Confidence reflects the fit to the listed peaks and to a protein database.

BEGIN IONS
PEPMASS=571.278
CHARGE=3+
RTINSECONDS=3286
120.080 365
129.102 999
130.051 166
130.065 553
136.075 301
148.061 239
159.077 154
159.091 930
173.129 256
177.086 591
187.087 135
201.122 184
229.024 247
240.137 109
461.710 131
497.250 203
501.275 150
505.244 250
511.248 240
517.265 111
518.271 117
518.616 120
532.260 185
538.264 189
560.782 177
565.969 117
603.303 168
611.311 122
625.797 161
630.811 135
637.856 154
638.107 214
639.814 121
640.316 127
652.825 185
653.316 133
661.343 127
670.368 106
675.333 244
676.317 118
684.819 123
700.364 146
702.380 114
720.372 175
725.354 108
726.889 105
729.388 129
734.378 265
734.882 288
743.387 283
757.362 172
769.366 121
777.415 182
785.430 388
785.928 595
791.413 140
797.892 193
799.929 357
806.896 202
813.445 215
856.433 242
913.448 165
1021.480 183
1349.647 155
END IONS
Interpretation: KAGRC[Carbamidomethyl]ADYVVTGAWSA
ID confidence: 0.90
Other candidates: none in contention
Mods: carbamidomethylation on C5
Elemental formula: C74H114N22O23S
Explained intensity: 28%
Bond coverage: 7 of 15
From protein: Phosphoserine aminotransferase (PSAT1, Q9Y617)
Location: 94-109
Protein's organism: Homo sapiens
Labelled peaks:
* 120.080 = b3-H2O++
* 136.075 = imm. Y
* 159.077 = y2-H2O
* 159.091 = imm. W
* 177.086 = y2
* 240.137 = b3-NH3
* 461.710 = b8++
* 511.248 = b9++
* 560.782 = b10++
* 611.311 = b11++
* 630.811 = b12-H2O++
* 639.814 = b12++
* 640.316 = b12++ 13C
* 675.333 = b13++
* 1021.480 = b9
* 1349.647 = b13

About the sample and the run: The analysed material came from Homo sapiens. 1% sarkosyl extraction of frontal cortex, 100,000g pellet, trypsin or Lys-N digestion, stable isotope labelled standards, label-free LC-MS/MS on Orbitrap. Recorded for this sample: material: frontal cortex; clinical group: Alzheimer's disease. Enzyme: Lys-N. Fragmentation was carried out by HCD, with Orbitrap Eclipse as the instrument.